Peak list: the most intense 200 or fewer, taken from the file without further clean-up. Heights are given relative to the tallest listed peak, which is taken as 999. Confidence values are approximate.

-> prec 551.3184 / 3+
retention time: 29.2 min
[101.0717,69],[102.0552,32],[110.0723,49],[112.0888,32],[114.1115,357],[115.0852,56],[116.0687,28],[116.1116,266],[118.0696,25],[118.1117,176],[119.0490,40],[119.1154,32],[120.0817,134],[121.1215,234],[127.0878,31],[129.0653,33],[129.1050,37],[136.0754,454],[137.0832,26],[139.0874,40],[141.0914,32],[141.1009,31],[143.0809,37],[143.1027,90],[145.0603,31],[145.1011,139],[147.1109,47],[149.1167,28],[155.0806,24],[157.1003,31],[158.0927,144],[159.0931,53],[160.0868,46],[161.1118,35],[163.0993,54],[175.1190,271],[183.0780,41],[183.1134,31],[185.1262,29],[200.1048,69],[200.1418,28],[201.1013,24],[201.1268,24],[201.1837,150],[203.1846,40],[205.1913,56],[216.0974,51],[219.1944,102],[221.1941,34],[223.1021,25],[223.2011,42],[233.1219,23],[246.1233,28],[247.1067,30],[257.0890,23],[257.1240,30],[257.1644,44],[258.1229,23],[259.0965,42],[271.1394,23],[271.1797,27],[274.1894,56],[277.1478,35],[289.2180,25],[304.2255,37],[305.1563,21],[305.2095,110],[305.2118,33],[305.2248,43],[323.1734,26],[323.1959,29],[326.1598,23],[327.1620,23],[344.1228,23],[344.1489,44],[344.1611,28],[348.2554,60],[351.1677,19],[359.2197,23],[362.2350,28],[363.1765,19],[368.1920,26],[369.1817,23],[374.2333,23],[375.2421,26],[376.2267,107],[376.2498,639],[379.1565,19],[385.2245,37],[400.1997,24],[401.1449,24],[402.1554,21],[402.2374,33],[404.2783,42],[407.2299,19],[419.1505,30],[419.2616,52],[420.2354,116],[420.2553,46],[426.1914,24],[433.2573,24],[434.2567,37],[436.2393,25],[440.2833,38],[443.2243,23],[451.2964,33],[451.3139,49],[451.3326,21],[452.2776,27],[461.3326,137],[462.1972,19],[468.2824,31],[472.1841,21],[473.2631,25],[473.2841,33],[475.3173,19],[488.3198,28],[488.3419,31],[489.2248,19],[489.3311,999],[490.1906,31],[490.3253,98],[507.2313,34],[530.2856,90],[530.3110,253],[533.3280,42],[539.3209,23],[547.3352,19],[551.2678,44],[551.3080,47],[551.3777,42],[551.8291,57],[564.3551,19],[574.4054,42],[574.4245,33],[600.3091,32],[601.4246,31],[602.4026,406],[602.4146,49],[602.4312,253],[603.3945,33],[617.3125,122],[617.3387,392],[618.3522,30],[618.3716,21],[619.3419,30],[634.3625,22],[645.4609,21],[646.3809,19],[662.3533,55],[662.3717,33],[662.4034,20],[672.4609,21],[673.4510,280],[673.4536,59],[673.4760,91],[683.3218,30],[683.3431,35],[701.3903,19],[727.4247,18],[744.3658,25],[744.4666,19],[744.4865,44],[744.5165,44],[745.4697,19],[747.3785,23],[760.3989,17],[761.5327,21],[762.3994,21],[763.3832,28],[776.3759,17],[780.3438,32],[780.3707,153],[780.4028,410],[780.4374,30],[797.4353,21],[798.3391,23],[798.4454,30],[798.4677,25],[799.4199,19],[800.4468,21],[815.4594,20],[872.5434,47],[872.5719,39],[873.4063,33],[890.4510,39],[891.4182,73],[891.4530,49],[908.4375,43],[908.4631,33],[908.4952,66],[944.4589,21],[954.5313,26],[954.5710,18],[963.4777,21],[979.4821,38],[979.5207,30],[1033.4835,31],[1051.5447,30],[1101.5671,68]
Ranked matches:
- (itraq8)-ALIAAQYSGAQVR (confident)
Elemental formula: C66[13C]7H122N21[15N]O21; Monoisotopic mass: 1650.9360 Da; Error: -1.6 ppm; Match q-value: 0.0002; Observed mass: 1650.933 Da; Order not fixed by the main ion series: A10-Q11
Assignments: {"101.0717": "immonium Q", "114.1115": "tag reporter", "115.0852": "internal-AA-CO", "116.1116": "tag reporter", "118.1117": "tag reporter", "119.1154": "tag reporter", "121.1215": "tag reporter", "129.0653": "internal-GA", "136.0754": "immonium Y", "143.0809": "internal-AA", "145.0603": "internal-SG", "158.0927": "y1-NH3", "175.1190": "y1", "200.1048": "internal-AQ", "216.0974": "internal-SGA", "257.1240": "internal-GAQ", "257.1644": "y2-NH3", "271.1394": "internal-AAQ", "274.1894": "y2", "305.2118": "intact tag", "348.2554": "a1", "376.2498": "b1", "385.2245": "y3-NH3", "461.3326": "a2", "473.2841": "y4", "489.3311": "b2", "530.3110": "y5", "574.4245": "a3", "600.3091": "y6-NH3", "602.4146": "b3", "617.3387": "y6", "645.4609": "a4", "673.4536": "b4", "744.4865": "b5", "762.3994": "y7-H2O", "763.3832": "y7-NH3", "780.4028": "y7", "872.5434": "b6", "890.4510": "y8-H2O", "891.4182": "y8-NH3", "908.4631": "y8", "979.4821": "y9"}

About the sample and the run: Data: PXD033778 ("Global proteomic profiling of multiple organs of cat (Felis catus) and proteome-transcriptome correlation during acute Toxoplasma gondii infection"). Biological source: Felis catus. The sample: time: 7 days post-infection. Enzyme used for proteolysis: trypsin. Acquisition instrument: TripleTOF 5600.